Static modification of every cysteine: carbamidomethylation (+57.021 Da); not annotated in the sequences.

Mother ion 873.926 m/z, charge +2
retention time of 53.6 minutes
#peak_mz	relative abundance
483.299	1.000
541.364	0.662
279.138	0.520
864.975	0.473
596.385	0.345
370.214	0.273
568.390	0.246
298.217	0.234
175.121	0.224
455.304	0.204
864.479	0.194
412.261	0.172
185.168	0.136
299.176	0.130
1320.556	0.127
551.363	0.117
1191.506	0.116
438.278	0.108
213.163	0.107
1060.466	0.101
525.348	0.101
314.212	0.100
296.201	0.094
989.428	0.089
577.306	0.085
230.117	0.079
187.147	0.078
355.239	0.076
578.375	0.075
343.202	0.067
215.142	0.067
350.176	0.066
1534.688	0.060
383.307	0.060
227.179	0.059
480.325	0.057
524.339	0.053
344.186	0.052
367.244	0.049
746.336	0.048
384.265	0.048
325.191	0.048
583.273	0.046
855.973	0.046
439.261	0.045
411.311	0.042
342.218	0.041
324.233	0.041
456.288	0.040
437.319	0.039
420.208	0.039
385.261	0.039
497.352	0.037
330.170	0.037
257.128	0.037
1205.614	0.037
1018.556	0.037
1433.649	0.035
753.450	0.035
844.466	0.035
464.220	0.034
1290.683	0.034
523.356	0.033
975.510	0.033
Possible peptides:
- VITIEMADQYYNMR (99%)
Molecular formula: C76H119N19O24S2; Intensity explained: 17%; Bonds covered: 10 of 13; Protein's organism: Brochothrix thermosphacta; Precursor neutral mass: 1745.837 Da; Order not fixed by the main ion series: V1-I2, D8-Q9, N12-M13
Fragment assignments: 175.12 -> y1, 185.17 -> a2, 1320.56 -> y10, 1191.51 -> y9, 213.16 -> b2, 1060.47 -> y8, 314.21 -> b3, 296.20 -> b3-H2O, 989.43 -> y7, 1534.69 -> y12, 746.34 -> y5, 583.27 -> y4, 420.21 -> y3, 1433.65 -> y11
Likely interfering peptide: QTLLFSATMPDPIRR, 2+, precursor 873.48. Ions: 230.12 -> b2, 343.20 -> b3, 456.29 -> b4, 541.36 -> y4, 753.45 -> y6, 1290.68 -> y11

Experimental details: Recorded for this sample: material: bacterial cells; medium: meat simulation medium; time: exponential growth phase. For digestion, trypsin was used. The peptide ions were fragmented by HCD; the mass spectrometer was Q Exactive HF-X.